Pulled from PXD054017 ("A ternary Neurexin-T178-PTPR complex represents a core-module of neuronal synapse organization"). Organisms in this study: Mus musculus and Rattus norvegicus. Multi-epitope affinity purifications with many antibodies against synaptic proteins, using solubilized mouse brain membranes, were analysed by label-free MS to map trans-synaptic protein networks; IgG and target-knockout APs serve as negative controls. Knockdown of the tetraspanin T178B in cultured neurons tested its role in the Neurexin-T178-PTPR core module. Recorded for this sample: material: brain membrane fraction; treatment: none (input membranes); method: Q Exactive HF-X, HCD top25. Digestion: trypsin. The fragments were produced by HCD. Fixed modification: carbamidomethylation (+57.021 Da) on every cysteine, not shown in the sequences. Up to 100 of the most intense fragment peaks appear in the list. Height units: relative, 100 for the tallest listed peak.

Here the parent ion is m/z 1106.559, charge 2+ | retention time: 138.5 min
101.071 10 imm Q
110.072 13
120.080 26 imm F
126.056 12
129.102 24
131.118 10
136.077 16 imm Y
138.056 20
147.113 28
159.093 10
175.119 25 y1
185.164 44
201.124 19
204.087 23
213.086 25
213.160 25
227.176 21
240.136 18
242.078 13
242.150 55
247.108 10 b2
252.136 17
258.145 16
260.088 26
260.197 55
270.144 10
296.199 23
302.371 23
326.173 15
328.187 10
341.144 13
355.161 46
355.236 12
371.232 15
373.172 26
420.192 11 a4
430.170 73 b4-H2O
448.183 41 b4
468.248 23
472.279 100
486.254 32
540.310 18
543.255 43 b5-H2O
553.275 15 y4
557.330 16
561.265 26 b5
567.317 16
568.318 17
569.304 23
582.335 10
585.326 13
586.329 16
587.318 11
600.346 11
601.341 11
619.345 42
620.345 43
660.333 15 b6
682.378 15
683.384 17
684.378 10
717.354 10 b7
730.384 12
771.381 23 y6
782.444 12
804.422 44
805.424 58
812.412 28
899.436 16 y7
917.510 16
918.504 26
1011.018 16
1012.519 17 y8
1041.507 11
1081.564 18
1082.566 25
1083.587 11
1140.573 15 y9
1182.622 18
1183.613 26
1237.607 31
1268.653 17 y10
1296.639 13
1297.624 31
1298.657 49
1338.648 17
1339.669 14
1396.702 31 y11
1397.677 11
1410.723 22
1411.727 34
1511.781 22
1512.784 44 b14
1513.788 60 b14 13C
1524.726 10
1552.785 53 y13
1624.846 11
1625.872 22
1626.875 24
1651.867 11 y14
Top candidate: [+27.9949]-FANSLVGVQQQLQAFNTYR
Probability: 85%
Monoisotopic mass: 2211.1073 Da
Intensity explained: 26%
Residues the ladder does not order: F1-A2, N3-S4, N16-Y18